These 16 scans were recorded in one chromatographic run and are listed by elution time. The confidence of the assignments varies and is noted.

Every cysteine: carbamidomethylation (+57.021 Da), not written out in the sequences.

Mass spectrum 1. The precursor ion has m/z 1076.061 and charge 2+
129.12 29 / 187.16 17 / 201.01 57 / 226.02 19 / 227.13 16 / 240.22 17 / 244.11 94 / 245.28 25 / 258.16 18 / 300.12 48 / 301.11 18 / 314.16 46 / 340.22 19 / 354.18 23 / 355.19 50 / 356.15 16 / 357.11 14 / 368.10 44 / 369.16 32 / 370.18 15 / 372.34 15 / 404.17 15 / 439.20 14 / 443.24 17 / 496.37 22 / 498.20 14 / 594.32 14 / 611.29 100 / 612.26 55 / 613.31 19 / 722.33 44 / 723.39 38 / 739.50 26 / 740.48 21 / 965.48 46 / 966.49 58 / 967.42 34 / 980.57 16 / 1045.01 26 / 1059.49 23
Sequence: GE[Methyl]ILGGM[Oxidation]AAVEQPEKPAAQPK
Estimated probability: 25%
Lower-ranked matches: GEILGGM[Oxidation]AAVE[Methyl]QPEKPAAQPK - 10%; none of these - 65%
The doubt is over which residue is modified.
Neutral mass: 2150.107 Da
Annotation (first sequence): [(129.12, "y1-H2O"), (201.01, "b2"), (226.02, "y2-H2O"), (244.11, "y2"), (314.16, "b3"), (354.18, "y3-H2O"), (355.19, "y3-NH3"), (356.15, "y3-NH3 13C"), (372.34, "y3"), (443.24, "y4"), (594.32, "y6-NH3"), (611.29, "y6"), (722.33, "y7-NH3"), (739.50, "y7"), (965.48, "y9")]

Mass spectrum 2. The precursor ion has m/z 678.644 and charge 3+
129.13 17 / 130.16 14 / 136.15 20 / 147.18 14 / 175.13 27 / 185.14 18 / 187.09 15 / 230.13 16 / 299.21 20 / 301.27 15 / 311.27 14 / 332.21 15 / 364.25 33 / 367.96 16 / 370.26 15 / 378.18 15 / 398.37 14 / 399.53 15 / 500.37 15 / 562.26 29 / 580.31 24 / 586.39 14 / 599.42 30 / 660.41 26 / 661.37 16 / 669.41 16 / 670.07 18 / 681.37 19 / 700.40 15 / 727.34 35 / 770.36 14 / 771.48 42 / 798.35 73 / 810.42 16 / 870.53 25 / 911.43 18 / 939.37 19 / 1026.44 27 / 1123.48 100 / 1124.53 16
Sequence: LHEEAM[Oxidation]ALPSEEEYAE[Methyl]R
Estimated probability: 45%
Lower-ranked matches: LHEEAM[Oxidation]ALPSEEE[Methyl]YAER - 40%; none of these - 15%
The doubt is over which residue is modified.
Neutral mass: 2032.910 Da
Annotation (first sequence): [(136.15, "immonium Y"), (175.13, "y1"), (364.25, "b6^2+"), (562.26, "y9^2+ or b5-H2O"), (580.31, "b5"), (681.37, "y5"), (727.34, "b6"), (770.36, "a7"), (798.35, "b7"), (810.42, "y6"), (911.43, "b8"), (939.37, "y7"), (1026.44, "y8"), (1123.48, "y9"), (1124.53, "y9 13C")]

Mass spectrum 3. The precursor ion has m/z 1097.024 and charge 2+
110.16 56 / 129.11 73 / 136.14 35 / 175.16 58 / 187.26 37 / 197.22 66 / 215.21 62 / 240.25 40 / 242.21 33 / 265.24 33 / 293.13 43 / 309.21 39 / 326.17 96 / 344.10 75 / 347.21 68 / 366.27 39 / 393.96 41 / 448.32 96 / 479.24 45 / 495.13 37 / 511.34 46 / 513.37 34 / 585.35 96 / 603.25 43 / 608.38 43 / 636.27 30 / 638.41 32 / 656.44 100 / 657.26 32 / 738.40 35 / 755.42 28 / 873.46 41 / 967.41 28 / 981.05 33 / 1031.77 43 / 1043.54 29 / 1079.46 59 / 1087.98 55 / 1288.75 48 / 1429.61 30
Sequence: ITEYEKDEN[Ammonia-loss]GEFVAHTSLK
Estimated probability: 65%
Lower-ranked matches: none of these - 35%
Neutral mass: 2192.033 Da
Annotation: [(110.16, "immonium H"), (129.11, "y1-H2O"), (136.14, "immonium Y"), (187.26, "a2"), (197.22, "b2-H2O"), (215.21, "b2"), (242.21, "y2-H2O"), (326.17, "b3-H2O"), (344.10, "b3"), (347.21, "y3"), (448.32, "y4"), (585.35, "y5"), (636.27, "b5"), (656.44, "y6"), (657.26, "y6 13C"), (755.42, "y7"), (873.46, "b15^2+"), (967.41, "b17^2+"), (1031.77, "y9"), (1087.98, "precursor-H2O^2+"), (1429.61, "y13")]

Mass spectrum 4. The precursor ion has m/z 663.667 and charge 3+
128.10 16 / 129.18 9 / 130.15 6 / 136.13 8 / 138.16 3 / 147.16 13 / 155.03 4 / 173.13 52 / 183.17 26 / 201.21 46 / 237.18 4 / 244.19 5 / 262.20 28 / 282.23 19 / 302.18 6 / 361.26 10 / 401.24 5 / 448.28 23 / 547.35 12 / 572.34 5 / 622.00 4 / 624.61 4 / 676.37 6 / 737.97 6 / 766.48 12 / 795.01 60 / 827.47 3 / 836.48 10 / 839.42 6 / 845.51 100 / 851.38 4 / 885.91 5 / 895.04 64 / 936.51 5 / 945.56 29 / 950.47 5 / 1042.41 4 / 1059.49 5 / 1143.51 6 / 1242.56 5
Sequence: VTVTGGTGKD[Methyl]GYYEVSVDK
Estimated probability: 50%
Lower-ranked matches: VTVTGGTGK[Methyl]DGYYEVSVDK - 35%; none of these - 15%
The doubt is over which residue is modified.
Neutral mass: 1987.979 Da
Annotation (first sequence): [(136.13, "immonium Y"), (147.16, "y1"), (173.13, "a2"), (183.17, "b2-H2O"), (201.21, "b2"), (244.19, "y2-H2O"), (262.20, "y2"), (282.23, "b3-H2O"), (361.26, "y3"), (448.28, "y4"), (547.35, "y5"), (676.37, "y6"), (737.97, "y13^2+"), (766.48, "y14^2+"), (795.01, "y15^2+"), (836.48, "y16-H2O^2+"), (839.42, "y7"), (845.51, "y16^2+"), (885.91, "y17-H2O^2+"), (895.04, "y17^2+"), (936.51, "y18-H2O^2+"), (945.56, "y18^2+"), (1059.49, "y9")]

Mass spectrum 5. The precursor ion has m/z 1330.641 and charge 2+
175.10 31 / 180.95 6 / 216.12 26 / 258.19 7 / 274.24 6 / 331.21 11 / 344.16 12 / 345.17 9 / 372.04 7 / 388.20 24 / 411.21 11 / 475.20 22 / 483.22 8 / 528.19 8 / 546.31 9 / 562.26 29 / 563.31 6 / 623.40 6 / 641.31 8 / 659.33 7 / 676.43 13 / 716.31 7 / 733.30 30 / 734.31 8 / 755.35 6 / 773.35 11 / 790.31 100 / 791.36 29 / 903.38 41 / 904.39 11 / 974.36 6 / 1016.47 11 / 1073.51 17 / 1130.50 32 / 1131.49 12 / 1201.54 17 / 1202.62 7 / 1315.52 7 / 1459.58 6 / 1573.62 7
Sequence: SQQ[Deamidated]SGGLGGSGGLGGGSNAGGLLGGNSSGGVR
Estimated probability: 85%
Lower-ranked matches: SQ[Deamidated]QSGGLGGSGGLGGGSNAGGLLGGNSSGGVR - 10%
The doubt is over which residue is modified.
Backbone bonds with an ion: 20 of 31
Protein: Uncharacterized protein (SPN3US_0078, G5DEH1)
Neutral mass: 2659.267 Da
Residues whose order the peaks leave open: S1-Q2, Q3-G6, L7-G9, S10-G12, G14-S17
Annotation (first sequence): [(175.10, "y1"), (216.12, "b2"), (274.24, "y2"), (331.21, "y3"), (388.20, "y4"), (475.20, "y5"), (528.19, "b6-H2O"), (546.31, "b6"), (562.26, "y6"), (563.31, "y6 13C"), (641.31, "b7-H2O"), (676.43, "y7"), (733.30, "y8"), (734.31, "y8 13C"), (755.35, "b9-H2O"), (773.35, "b9"), (790.31, "y9"), (791.36, "y9 13C"), (903.38, "y10"), (904.39, "y10 13C"), (974.36, "b12"), (1016.47, "y11"), (1073.51, "y12"), (1130.50, "y13"), (1131.49, "y13 13C"), (1201.54, "b15 or y14"), (1315.52, "y15"), (1459.58, "b18"), (1573.62, "y19")]

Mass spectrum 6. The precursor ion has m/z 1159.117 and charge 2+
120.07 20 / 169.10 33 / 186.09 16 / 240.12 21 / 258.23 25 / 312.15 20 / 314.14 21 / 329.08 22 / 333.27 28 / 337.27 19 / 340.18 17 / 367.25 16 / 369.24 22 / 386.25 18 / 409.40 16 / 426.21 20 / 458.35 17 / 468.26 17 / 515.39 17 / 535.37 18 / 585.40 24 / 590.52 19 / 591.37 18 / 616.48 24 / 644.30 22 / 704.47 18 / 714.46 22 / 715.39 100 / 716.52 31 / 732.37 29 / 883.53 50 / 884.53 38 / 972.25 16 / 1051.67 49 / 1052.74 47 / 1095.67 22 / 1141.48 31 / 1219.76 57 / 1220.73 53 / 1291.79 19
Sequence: FGQQEAAPVVAPAPAPAPE[Methyl]VQTK
Estimated probability: 35%
Lower-ranked matches: none of these - 65%
Neutral mass: 2316.219 Da
Annotation: [(333.27, "b3"), (458.35, "y4-NH3"), (644.30, "b6-NH3"), (704.47, "a7"), (714.46, "b7-H2O"), (715.39, "y6 or b7-NH3"), (732.37, "b7"), (883.53, "y8"), (1051.67, "y10"), (1219.76, "y12"), (1220.73, "y12 13C")]

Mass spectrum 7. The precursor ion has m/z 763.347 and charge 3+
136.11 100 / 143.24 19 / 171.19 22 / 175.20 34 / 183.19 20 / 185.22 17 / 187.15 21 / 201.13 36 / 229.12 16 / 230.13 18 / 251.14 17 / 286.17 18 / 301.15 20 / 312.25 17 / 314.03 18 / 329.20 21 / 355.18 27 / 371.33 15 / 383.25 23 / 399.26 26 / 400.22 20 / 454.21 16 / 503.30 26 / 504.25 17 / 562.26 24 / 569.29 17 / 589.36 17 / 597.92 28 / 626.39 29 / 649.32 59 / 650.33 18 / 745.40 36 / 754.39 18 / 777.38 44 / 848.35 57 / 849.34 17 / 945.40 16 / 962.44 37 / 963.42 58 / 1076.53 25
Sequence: LGDNANDVYSYLN[Deamidated]AQSYSHR
Estimated probability: 90%
Lower-ranked matches: LGDNANDVYSYLNAQ[Deamidated]SYSHR - 5%
The doubt is over which residue is modified.
Backbone bonds with an ion: 13 of 19
Protein: Uncharacterized protein (SPN3US_0022, G5DEB5)
Neutral mass: 2287.019 Da
Residues whose order the peaks leave open: L1-G2, N4-V8, S10-Y11
Annotation (first sequence): [(136.11, "immonium Y"), (171.19, "b2"), (175.20, "y1"), (286.17, "b3"), (312.25, "y2"), (383.25, "b4-NH3"), (399.26, "y3"), (454.21, "b5-NH3"), (562.26, "y4"), (597.92, "b11-H2O^2+"), (649.32, "y5"), (650.33, "y5 13C"), (745.40, "y12^2+"), (777.38, "y6"), (848.35, "y7"), (849.34, "y7 13C"), (962.44, "b9"), (963.42, "y8"), (1076.53, "y9")]

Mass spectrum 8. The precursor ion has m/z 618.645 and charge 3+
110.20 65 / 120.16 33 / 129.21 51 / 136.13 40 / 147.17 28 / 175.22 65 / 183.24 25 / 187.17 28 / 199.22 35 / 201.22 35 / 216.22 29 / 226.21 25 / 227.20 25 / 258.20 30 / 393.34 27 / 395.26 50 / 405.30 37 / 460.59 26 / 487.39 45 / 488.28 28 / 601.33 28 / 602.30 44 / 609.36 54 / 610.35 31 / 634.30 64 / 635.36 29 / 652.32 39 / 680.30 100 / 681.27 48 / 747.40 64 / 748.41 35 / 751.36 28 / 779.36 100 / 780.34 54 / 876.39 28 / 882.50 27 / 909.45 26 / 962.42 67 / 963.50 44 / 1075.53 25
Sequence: HLDQDAVLSQLNN[Deamidated]VMR
Estimated probability: 80%
Lower-ranked matches: HLDQDAVLSQLN[Deamidated]NVMR - 20%
The doubt is over which residue is modified.
Protein: Uncharacterized protein (SPN3US_0078, G5DEH1)
Neutral mass: 1852.913 Da
Annotation (first sequence): [(110.20, "immonium H"), (175.22, "y1"), (405.30, "y3"), (609.36, "b5"), (634.30, "y5"), (635.36, "y5 13C"), (680.30, "b6"), (681.27, "b6 13C"), (747.40, "y6"), (748.41, "y6 13C"), (751.36, "a7"), (779.36, "b7"), (780.34, "b7 13C"), (962.42, "y8"), (963.50, "y8 13C"), (1075.53, "y9")]

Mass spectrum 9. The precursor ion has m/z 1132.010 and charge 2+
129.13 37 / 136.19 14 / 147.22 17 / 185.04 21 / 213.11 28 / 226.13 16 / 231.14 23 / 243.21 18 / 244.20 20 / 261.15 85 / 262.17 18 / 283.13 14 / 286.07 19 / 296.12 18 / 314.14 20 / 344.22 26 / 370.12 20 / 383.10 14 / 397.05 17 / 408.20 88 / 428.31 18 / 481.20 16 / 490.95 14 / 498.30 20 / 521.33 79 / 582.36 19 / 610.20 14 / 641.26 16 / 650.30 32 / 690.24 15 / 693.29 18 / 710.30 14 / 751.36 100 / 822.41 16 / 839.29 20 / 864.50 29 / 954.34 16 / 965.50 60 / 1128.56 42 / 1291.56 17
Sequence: ETTNN[Ammonia-loss]GQEDYYTITELFNK
Estimated probability: 55%
Lower-ranked matches: ETTN[Ammonia-loss]NGQEDYYTITELFNK - 10%; ETTNNGQ[Ammonia-loss]EDYYTITELFNK - 10%; none of these - 25%
The doubt is over which residue is modified.
Neutral mass: 2262.005 Da
Annotation (first sequence): [(129.13, "y1-H2O"), (136.19, "immonium Y"), (147.22, "y1"), (213.11, "b2-H2O"), (231.14, "b2"), (243.21, "y2-H2O"), (244.20, "y2-NH3"), (261.15, "y2"), (314.14, "b3-H2O"), (408.20, "y3"), (521.33, "y4"), (650.30, "y5"), (710.30, "b7-H2O"), (751.36, "y6"), (839.29, "b8-H2O"), (864.50, "y7"), (954.34, "b9-H2O"), (965.50, "y8"), (1128.56, "y9"), (1291.56, "y10")]

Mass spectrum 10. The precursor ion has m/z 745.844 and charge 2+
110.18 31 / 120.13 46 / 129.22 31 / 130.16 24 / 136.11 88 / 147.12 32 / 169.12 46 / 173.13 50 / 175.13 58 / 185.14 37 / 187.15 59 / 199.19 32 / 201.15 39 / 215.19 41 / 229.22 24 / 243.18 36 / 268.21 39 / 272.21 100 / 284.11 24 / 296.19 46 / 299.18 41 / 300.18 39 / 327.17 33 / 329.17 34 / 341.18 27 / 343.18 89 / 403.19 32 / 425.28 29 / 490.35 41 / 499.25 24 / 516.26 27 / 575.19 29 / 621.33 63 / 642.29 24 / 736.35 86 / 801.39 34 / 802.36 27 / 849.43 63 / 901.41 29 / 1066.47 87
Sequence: [Glu->pyro-Glu]-EAIEGCLDMFAPR
Estimated probability: 60%
Lower-ranked matches: none of these - 40%
Neutral mass: 1489.673 Da
Annotation: [(120.13, "immonium F"), (175.13, "y1"), (268.21, "a3"), (272.21, "y2"), (296.19, "b3"), (343.18, "y3"), (425.28, "b4"), (490.35, "y4"), (621.33, "y5"), (642.29, "b6"), (736.35, "y6"), (849.43, "y7"), (1066.47, "y9")]

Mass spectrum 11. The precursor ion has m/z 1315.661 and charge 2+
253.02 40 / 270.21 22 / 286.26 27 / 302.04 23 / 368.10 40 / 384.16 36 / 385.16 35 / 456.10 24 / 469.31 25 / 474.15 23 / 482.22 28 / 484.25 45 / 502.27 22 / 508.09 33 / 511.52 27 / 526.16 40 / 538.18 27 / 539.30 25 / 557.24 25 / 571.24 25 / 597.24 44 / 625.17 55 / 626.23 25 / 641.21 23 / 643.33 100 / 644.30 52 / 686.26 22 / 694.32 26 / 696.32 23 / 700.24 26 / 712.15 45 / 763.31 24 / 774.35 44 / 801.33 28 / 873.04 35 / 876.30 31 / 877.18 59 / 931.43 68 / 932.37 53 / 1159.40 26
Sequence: DHDTGVSPVFAGGIEYAITPE[Methyl]IATR
Estimated probability: 30%
Lower-ranked matches: DHDTGVSPVFAGGIE[Methyl]YAITPEIATR - 10%; none of these - 60%
The doubt is over which residue is modified.
Neutral mass: 2629.307 Da
Annotation (first sequence): [(253.02, "b2"), (368.10, "b3"), (469.31, "b4"), (508.09, "b5-H2O"), (526.16, "b5"), (625.17, "b6"), (626.23, "b6 13C"), (694.32, "b7-H2O"), (696.32, "y12^2+"), (700.24, "y6"), (712.15, "b7"), (801.33, "y7")]

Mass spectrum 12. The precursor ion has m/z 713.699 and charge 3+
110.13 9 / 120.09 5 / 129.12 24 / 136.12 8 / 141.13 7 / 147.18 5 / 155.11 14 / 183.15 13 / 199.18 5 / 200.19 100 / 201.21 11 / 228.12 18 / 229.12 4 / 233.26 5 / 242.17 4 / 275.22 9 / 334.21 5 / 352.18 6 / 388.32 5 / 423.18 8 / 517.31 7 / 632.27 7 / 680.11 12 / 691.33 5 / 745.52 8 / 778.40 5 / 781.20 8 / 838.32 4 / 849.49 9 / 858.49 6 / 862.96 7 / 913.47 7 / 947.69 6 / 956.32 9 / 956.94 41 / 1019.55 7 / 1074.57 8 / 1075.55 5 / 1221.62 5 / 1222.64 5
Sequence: NISTYAMHFTN[Deamidated]LLDELKK
Estimated probability: 95%
Lower-ranked matches: n/a
Backbone bonds with an ion: 9 of 17
Protein: Uncharacterized protein (SPN3US_0022, G5DEB5)
Neutral mass: 2138.075 Da
Residues whose order the peaks leave open: N1-I2, S3-M7, T10-N11, L12-D14
Annotation: [(110.13, "immonium H"), (120.09, "immonium F"), (129.12, "y1-H2O"), (136.12, "immonium Y"), (147.18, "y1"), (200.19, "a2"), (228.12, "b2"), (275.22, "y2"), (388.32, "y3"), (517.31, "y4"), (680.11, "y11^2+"), (745.52, "y6 or y12^2+"), (858.49, "y7"), (956.94, "y16^2+"), (1074.57, "y9"), (1075.55, "y9 13C"), (1221.62, "y10")]

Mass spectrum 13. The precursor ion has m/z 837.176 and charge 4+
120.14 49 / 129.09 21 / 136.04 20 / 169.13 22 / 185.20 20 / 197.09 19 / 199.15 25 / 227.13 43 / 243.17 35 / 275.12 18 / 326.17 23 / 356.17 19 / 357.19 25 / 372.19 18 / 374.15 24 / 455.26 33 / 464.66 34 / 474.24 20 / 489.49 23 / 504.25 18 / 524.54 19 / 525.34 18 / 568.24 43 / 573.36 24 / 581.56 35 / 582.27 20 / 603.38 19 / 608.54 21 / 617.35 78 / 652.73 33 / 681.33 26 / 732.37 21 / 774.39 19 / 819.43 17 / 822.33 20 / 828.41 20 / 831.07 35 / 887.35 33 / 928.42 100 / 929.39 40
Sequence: HHQTYVN[Ammonia-loss]NANAALENLPEFASLPVEELITK
Estimated probability: 15%
Lower-ranked matches: HHQTYVNN[Ammonia-loss]ANAALENLPEFASLPVEELITK - 15%; HHQ[Ammonia-loss]TYVNNANAALENLPEFASLPVEELITK - 5%; none of these - 65%
The doubt is over which residue is modified.
Neutral mass: 3344.675 Da
Annotation (first sequence): [(120.14, "immonium F"), (129.09, "y1-H2O or b2-H2O^2+"), (136.04, "immonium Y"), (275.12, "b2"), (464.66, "y8^2+"), (474.24, "y4"), (489.49, "b8^2+"), (504.25, "b4"), (524.54, "b9^2+"), (581.56, "b10^2+"), (603.38, "y5"), (617.35, "b11^2+"), (652.73, "b12^2+"), (732.37, "y6"), (831.07, "b15^2+"), (887.35, "b16^2+"), (928.42, "y8"), (929.39, "y8 13C")]

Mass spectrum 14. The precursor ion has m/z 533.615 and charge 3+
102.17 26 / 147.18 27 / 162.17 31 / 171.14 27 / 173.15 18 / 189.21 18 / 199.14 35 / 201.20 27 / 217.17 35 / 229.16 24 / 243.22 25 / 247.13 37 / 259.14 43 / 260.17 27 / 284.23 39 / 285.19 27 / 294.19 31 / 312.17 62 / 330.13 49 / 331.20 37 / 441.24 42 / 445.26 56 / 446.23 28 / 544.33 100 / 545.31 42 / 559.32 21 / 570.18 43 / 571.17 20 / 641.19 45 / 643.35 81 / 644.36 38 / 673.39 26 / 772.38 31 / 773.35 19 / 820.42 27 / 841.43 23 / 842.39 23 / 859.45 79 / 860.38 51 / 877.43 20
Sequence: none found
Neutral mass: 1597.823 Da

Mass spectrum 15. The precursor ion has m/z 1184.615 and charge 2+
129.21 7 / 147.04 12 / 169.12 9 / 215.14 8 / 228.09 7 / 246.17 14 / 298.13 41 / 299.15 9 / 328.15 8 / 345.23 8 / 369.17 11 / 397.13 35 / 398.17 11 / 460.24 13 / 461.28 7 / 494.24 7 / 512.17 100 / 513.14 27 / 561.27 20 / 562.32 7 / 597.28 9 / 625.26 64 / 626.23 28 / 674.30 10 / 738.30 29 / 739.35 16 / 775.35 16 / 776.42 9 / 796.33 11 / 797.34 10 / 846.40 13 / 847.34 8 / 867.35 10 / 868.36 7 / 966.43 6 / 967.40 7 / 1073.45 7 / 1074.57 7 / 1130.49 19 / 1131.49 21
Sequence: AN[Ammonia-loss]EVDLLEEELGNLATLTDVVK
Estimated probability: 70%
Lower-ranked matches: none of these - 30%
Neutral mass: 2367.215 Da
Annotation: [(147.04, "y1"), (169.12, "b2"), (228.09, "y2-H2O"), (246.17, "y2"), (298.13, "b3"), (328.15, "y3-NH3"), (345.23, "y3"), (369.17, "a4"), (397.13, "b4"), (398.17, "b4 13C"), (460.24, "y4"), (494.24, "b5-H2O"), (512.17, "b5"), (513.14, "b5 13C"), (561.27, "y5"), (562.32, "y5 13C"), (597.28, "a6"), (625.26, "b6"), (626.23, "b6 13C"), (674.30, "y6"), (738.30, "b7"), (739.35, "b7 13C"), (775.35, "y7"), (776.42, "y7 13C"), (846.40, "y8"), (847.34, "y8 13C"), (867.35, "b8"), (868.36, "b8 13C"), (1073.45, "y10"), (1130.49, "y11")]

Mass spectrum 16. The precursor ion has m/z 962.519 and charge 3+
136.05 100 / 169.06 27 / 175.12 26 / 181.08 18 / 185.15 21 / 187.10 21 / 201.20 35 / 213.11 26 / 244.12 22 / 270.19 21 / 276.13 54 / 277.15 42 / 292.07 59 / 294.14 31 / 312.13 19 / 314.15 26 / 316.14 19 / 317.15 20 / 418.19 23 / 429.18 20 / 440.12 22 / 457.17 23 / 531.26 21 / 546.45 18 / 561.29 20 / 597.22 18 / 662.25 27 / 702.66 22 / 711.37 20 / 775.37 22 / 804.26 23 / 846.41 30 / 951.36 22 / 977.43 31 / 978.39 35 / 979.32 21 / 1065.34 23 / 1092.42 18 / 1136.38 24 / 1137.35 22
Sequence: IVLM[Oxidation]HTPAVLTETVADTVMALMLATAR at M+1
Estimated probability: 98%
Lower-ranked matches: n/a
Backbone bonds with an ion: 12 of 26
Neutral mass: 2884.535 Da (M+1 peak)
Residues whose order the peaks leave open: I1-V2, L3-T6, P7-A8, T11-V18, A24-A26
Annotation: [(175.12, "y1"), (185.15, "a2"), (213.11, "b2"), (418.19, "y4"), (440.12, "b8^2+"), (531.26, "y5"), (546.45, "b10^2+"), (662.25, "y6"), (711.37, "b6"), (775.37, "y7"), (846.41, "y8"), (977.43, "y9"), (978.39, "b9"), (979.32, "b9 13C")]

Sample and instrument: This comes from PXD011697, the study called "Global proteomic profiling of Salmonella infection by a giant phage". The sample originates from Salmonella phage SPN3US. The sample: material: cells; medium: M9CA medium with glucose. The peptides come from proteins digested with trypsin. The mass spectrometer used for acquisition was Orbitrap Fusion Lumos. MS2 resolution: low (0.5 m/z tolerance).